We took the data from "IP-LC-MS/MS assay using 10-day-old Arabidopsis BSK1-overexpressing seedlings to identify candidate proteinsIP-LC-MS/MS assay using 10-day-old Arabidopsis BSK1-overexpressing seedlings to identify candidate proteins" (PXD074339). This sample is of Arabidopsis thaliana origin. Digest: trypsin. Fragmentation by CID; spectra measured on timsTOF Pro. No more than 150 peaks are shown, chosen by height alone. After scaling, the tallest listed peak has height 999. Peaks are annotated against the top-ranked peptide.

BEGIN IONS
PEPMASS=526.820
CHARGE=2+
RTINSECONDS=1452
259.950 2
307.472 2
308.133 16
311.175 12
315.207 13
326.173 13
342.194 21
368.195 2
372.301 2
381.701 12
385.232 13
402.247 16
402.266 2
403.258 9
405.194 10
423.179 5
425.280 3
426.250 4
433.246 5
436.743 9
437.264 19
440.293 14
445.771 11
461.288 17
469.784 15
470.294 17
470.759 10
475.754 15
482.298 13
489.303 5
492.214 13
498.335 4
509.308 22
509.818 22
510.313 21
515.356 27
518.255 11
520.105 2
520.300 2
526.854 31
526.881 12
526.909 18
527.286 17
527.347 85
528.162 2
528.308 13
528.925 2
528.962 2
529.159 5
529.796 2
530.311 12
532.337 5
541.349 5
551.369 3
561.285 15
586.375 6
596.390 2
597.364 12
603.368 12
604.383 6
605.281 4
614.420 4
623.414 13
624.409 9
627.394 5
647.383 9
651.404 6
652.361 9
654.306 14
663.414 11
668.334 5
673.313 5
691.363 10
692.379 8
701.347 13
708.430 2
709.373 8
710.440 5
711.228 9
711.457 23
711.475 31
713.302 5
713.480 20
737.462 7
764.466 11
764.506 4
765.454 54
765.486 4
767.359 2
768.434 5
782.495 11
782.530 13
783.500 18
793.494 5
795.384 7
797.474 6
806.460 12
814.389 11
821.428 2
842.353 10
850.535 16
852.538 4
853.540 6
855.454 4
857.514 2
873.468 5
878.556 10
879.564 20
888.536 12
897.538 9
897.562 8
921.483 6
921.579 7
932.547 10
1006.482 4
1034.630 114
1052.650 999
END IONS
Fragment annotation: 402.247 = y4; 711.457 = y7 +PVL; 782.495 = y8 +A; 342.194 = b3 +NRA; 651.404 = b6 +PVL; 597.364 = y6-NH3; 765.454 = y8-NH3; 921.579 = y9-NH3; 461.288 = y9-NH3++; 520.300 = b5-H2O
Top candidate: NRAPVLGGLR
Est. probability: 90%
Close rivals: none close
Modified residues: none
Formula: C45H81N17O12
Calculated monoisotopic mass: 1051.6251 Da
Explained intensity: 7%
Backbone bonds with an ion: 3 of 9
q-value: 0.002
Stretches of unproven order: N1-R2, P4-L6, G7-R10